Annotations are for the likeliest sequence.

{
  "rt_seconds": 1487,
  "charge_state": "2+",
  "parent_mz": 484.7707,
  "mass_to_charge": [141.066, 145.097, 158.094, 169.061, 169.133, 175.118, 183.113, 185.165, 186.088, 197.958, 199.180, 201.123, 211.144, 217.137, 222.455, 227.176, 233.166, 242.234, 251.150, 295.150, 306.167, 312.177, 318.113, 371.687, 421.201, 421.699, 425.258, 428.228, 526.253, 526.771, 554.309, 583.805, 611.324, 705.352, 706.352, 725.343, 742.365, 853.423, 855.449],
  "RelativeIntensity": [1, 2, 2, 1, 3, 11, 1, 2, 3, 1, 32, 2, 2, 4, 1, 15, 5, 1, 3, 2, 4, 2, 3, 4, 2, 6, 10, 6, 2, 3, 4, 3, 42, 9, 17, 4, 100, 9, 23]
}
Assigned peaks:
y1	175.118
y2	312.177
y3	425.258
y4	554.309
y5	611.324
y5^2	306.167
y6	742.365
y6^2	371.687
y7	855.449
y7^2	428.228
b2	227.176
y1-17	158.094
y2-17	295.150
y6-17	725.343
a2	199.180
internal IH	251.150
internal MGE	318.113
Match: ILMGEIHR [high]
Elemental formula: C42H73N13O11S; Precursor error: -0.5 ppm; Cleavages seen: 7 of 7; Order taken from the database: none

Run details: Sample organism: Arabidopsis thaliana. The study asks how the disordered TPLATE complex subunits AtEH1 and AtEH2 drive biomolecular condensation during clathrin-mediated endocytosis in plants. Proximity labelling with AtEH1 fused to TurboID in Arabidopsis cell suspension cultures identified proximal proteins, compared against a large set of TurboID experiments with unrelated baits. Recorded for this sample: strain: PSB-D; material: cell suspension culture. Peptides were generated by digestion with trypsin. The instrument was Q Exactive.